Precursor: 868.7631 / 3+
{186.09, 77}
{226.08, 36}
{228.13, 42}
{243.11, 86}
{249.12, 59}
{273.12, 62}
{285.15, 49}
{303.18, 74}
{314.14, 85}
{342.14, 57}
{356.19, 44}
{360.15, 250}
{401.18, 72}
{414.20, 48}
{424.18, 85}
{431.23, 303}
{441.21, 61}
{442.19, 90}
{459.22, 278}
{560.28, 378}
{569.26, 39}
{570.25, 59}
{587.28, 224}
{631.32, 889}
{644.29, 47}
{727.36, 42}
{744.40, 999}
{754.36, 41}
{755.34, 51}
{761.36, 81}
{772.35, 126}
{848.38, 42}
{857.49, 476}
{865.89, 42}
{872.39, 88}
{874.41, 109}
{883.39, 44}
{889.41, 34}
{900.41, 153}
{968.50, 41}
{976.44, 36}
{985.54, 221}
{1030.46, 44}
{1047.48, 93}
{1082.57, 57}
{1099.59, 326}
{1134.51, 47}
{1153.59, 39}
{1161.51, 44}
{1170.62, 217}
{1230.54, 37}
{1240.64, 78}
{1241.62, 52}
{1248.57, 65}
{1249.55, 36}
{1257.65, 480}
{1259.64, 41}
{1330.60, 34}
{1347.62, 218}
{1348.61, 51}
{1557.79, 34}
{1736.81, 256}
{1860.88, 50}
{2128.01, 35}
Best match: SSGQVQGQQFSNVSANQLLAEQQR
Confidence: 99%
Elemental formula: C107H174N36O40; Monoisotopic mass: 2603.2688 Da; Precursor error: -0.5 ppm; Matched intensity: 87%; Bonds covered: 19 of 23; Measured neutral mass: 2603.267 Da; Order not fixed by the main ion series: S1-Q4, Q23-R24
Identified fragments: 186.09 (GQ internal), 228.13 (QV internal), 243.11 (NQ internal), 273.12 (SGQ internal), 285.15 (GQV internal), 303.18 (y2+), 314.14 (QGQ internal), 342.14 (b4-H2O+), 356.19 (QVQ internal), 360.15 (b4+), 401.18 (SANQ internal), 414.20 (y3-NH3+), 431.23 (y3+), 441.21 (b5-H2O+), 442.19 (b5-NH3+), 459.22 (b5+), 560.28 (y4+), 569.26 (b6-H2O+), 570.25 (b6-NH3+), 587.28 (b6+), 631.32 (y5+), 644.29 (b7+), 727.36 (y6-NH3+), 744.40 (y6+), 754.36 (b8-H2O+), 755.34 (b8-NH3+), 772.35 (b8+), 857.49 (y7+), 883.39 (b9-NH3+), 900.41 (b9+), 968.50 (y8-NH3+), 985.54 (y8+), 1030.46 (b10-NH3+), 1047.48 (b10+), 1082.57 (y9-NH3+), 1099.59 (y9+), 1134.51 (b11+), 1153.59 (y10-NH3+), 1170.62 (y10+), 1230.54 (b12-H2O+), 1240.64 (y11-NH3+), 1248.57 (b12+), 1257.65 (y11+), 1330.60 (b13-NH3+), 1347.62 (b13+), 1557.79 (y14+), 1860.88 (b18+)

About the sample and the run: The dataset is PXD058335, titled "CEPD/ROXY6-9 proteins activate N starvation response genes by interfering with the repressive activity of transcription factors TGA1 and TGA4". The sample was taken from Arabidopsis thaliana. Digested with trypsin. MS instrument: Q Exactive HF. Fragments with a clear isotope pattern were recalculated as singly charged ions.